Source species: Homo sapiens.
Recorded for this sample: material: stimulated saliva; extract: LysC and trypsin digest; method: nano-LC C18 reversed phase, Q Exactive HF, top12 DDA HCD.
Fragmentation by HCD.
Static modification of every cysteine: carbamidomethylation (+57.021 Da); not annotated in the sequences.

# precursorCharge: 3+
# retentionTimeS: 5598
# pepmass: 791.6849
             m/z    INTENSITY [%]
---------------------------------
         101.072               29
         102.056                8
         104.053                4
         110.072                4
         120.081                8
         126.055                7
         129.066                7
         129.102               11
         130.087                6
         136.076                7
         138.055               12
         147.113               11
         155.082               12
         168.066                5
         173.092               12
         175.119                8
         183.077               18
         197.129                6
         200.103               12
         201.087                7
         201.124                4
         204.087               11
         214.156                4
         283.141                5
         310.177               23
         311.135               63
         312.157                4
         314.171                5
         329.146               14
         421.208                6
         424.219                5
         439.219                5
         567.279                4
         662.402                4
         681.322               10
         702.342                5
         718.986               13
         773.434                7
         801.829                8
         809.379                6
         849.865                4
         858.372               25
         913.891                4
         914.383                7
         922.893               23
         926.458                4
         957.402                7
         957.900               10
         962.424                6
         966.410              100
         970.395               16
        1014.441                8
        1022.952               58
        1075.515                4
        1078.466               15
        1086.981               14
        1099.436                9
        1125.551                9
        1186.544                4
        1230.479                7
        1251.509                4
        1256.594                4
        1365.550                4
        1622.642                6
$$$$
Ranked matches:
* EAQLSELRSEMECQ(deam)NQEYK | 95%
Mods: deamidation on Q14 | Calculated mass: 2372.0260 Da | Intensity explained: 78% | Protein: Keratin, type I cytoskeletal 13 (KRT13, P13646) | Precursor neutral mass: 2372.033 Da | Residues the ladder does not order: E1-A2, R8-E10, C13-Q14
Explained peaks: y15^2 (966.410), b3-H2O (311.135), y16^2 (1022.952), immonium Q (101.072), y13^2 (858.372), y14^2 (922.893), y2 (310.177), b2-H2O (183.077), y7 (970.395), y17-NH3^2 (1078.466), b3 (329.146), y17^2 (1086.981), a2 (173.092), int(AQ) (200.103), y1-H2O (129.102), y1 (147.113), y15-NH3^2 (957.900), y5 (681.322), y8 (1099.436), b10-H2O (1125.551), a1 (102.056), y16-NH3^2 (1014.441), y12^2 (801.829), immonium Y (136.076), y15-H2O^2 (957.402), y9 (1230.479), y14-NH3^2 (914.383), b2 (201.087), y1-NH3 (130.087), y3-H2O (421.208), y3 (439.219), b4-H2O (424.219), immonium M (104.053), y14-H2O^2 (913.891), int(LS) (201.124), y4 (567.279), b11-H2O (1256.594), y13-NH3^2 (849.865)